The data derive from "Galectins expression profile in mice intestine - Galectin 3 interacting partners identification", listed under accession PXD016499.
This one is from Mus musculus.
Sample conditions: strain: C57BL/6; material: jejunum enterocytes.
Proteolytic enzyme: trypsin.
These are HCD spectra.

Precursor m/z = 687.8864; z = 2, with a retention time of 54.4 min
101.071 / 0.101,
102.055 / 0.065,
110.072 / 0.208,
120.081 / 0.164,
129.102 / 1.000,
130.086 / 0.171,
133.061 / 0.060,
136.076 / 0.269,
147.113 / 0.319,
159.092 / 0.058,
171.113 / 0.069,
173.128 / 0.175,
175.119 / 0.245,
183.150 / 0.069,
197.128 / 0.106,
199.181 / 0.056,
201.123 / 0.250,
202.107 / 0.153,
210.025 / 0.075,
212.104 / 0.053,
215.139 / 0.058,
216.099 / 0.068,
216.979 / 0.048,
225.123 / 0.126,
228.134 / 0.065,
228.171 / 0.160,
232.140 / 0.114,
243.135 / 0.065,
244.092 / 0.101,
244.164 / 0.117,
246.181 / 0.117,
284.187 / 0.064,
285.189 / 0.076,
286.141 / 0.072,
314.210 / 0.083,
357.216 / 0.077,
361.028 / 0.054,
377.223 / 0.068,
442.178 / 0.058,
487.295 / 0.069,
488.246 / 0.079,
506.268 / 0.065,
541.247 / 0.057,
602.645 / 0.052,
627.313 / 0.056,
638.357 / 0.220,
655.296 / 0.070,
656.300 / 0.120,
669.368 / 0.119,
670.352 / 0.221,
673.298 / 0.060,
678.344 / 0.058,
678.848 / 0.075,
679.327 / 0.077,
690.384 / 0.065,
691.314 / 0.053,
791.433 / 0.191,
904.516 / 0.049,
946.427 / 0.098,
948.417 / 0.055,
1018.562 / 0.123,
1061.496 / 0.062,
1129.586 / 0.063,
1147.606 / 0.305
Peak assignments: y1 = 147.113, y2 = 246.181, y3 = 377.223, y4 = 506.268, y6 = 690.384, y7 = 791.433, y8 = 904.516, y9 = 1018.562, y10 = 1147.606, y11^2 = 638.357, b2 = 228.171, b3 = 357.216, b10 = 1129.586, y1-18 = 129.102, y1-17 = 130.086, y4-18 = 488.246, E immonium = 102.055
Candidate sequences: {"VKENLTALEMVK": "high, 99%"}
Modified residues: none
Molecular formula: C60H107N15O19S
Calculated monoisotopic mass: 1373.7588 Da
Precursor mass error: -0.4 ppm
Explained intensity: 41%
Bond coverage: 10 of 11
Taxon: Mus musculus
Residues the ladder does not order: A7-L8